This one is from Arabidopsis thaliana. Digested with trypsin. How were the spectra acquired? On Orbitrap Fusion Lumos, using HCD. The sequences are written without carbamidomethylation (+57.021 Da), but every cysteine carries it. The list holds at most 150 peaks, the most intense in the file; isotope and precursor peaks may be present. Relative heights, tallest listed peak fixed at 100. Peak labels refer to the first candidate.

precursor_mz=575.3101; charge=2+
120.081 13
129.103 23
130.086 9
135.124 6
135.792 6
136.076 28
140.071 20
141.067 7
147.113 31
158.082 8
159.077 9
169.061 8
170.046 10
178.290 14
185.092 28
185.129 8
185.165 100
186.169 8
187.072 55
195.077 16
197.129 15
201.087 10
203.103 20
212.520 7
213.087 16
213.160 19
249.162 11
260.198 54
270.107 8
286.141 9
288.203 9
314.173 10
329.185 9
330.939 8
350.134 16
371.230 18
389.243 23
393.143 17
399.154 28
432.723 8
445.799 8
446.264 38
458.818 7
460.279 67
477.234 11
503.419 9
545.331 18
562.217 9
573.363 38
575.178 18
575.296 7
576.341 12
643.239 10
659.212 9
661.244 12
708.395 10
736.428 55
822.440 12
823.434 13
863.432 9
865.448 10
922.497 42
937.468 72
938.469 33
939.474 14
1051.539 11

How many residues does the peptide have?
A total of 10 residues.

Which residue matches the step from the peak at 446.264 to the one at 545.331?
The interval measures 99.067 and matches valine (V), residue mass 99.068.

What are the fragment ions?
- 147.113: y1
- 260.198: y2
- 389.243: y3
- 446.264: y4
- 545.331: y5
- 708.395: y6
- 822.440: y7
- 937.468: y8
- 213.160: b2
- 129.103: y1-H2O
- 130.086: y1-NH3
- 371.230: y3-H2O
- 185.165: a2
- 286.141: internal-VGE
- 393.143: internal-DNY
- 136.076: Y immonium
- 186.169: a2 isotope
- 938.469: y8 isotope
- 939.474: y8 2nd isotope

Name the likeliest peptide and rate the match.
VIDNYVGEIK (secure, 99%)

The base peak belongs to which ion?
That's a2 at m/z 185.165, in other words the first 2 residues (VI), charge 1+, minus CO.

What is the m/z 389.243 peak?
m/z 389.243, ion y3, the last 3 residues (EIK), charge 1+.

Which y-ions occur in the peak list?
y1, y2, y3, y4, y5, y6, y7 and y8.